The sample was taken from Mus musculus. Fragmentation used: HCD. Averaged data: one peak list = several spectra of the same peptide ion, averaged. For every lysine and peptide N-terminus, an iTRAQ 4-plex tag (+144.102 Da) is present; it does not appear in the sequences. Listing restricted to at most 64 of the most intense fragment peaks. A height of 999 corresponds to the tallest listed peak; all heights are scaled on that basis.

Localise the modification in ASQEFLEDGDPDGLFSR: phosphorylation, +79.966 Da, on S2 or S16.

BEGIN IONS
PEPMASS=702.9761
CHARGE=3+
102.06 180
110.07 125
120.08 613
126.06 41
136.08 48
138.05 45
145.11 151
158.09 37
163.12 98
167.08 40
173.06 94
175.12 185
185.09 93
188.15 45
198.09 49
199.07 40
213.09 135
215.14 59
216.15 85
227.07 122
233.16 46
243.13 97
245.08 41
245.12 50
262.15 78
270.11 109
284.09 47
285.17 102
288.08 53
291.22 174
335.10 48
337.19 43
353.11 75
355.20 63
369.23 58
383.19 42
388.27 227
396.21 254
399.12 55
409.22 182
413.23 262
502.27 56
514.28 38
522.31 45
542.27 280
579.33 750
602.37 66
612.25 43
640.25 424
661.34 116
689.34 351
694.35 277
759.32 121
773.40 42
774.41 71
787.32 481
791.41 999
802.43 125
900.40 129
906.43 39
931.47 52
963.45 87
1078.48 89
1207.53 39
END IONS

It is S2, and not S16, that fits y5 at 579.33, b5 at 787.32 and y7 at 791.41. S2 bears the modification, and the peptide is AS[+79.9663]QEFLEDGDPDGLFSR.

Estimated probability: 99%
Assignments: 102.06: immonium E | 120.08: immonium F | 145.11: cleaved tag | 158.09: y1-NH3 | 173.06: internal DG | 175.12: y1 | 185.09: internal DP-CO | 188.15: a1 | 213.09: internal DP | 215.14: internal LE-CO | 216.15: b1 | 227.07: internal ED-H2O | 243.13: internal LE | 245.08: internal ED | 245.12: y2-NH3 | 262.15: y2 | 270.11: internal GDP | 285.17: b2-H3PO4 | 288.08: internal DGD | 383.19: internal PDGL | 396.21: y7(2+) | 409.22: y3 | 413.23: b3-H3PO4 | 522.31: y4 | 542.27: b4-H3PO4 | 579.33: y5 | 612.25: a4 | 640.25: b4 | 689.34: b5-H3PO4 | 694.35: y6 | 759.32: a5 | 773.40: y7-H2O | 787.32: b5 | 791.41: y7 | 802.43: b6-H3PO4 | 900.40: b6 | 906.43: y8 | 931.47: b7-H3PO4 | 963.45: y9 | 1078.48: y10 | 1207.53: y11